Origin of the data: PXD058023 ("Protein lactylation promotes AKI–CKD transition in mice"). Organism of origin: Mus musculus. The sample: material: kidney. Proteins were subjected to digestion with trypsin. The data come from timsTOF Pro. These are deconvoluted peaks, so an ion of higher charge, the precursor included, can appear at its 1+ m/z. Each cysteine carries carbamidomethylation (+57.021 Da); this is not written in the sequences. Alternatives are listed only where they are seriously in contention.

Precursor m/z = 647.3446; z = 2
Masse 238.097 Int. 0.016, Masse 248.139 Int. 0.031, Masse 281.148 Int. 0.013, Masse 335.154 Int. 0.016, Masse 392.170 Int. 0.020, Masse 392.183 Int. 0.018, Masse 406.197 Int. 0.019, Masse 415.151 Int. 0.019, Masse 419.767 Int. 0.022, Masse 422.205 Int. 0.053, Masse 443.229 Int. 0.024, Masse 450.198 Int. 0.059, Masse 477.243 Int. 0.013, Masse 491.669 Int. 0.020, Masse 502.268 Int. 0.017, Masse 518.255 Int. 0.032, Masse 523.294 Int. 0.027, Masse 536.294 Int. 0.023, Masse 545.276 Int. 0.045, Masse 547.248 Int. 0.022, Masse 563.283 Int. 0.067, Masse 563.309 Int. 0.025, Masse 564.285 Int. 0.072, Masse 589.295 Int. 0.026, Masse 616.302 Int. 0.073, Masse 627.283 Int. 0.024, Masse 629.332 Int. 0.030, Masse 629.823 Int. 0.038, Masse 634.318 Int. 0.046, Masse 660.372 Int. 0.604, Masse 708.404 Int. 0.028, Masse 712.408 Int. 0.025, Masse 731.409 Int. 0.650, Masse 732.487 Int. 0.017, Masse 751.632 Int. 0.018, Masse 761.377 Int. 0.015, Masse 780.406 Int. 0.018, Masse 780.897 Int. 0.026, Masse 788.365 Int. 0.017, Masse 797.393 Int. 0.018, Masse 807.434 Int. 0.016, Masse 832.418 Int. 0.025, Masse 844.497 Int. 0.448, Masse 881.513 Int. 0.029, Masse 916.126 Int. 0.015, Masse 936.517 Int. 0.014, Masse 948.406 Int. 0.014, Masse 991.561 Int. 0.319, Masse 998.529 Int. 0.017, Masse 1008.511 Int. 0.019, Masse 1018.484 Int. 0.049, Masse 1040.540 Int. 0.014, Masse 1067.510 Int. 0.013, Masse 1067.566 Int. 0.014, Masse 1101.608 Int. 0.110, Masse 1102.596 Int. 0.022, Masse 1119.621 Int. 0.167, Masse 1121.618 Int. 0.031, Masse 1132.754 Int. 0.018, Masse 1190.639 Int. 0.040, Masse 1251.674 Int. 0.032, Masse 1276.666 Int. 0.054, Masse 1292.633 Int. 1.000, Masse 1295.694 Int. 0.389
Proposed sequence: SSQFLAPK[+86.0368]AMK (moderate) or SSQFLAPKAMK[+86.0368] (very weak)
The fragments leave the site open.
Protein match: START domain-containing protein 10 (Stard10, Q9JMD3) | Protein's organism: Mus musculus | Neutral mass: 1292.675 Da
Fragment matches under the best match: a4 (422.205), b4 (450.198), b5-H2O (545.276), b5 (563.283), b6-H2O (616.302), b6 (634.318), y5 (660.372), y6 (731.409), y7 (844.497), y8 (991.561), b9-H2O (998.529), y9-NH3 (1102.596), y9 (1119.621)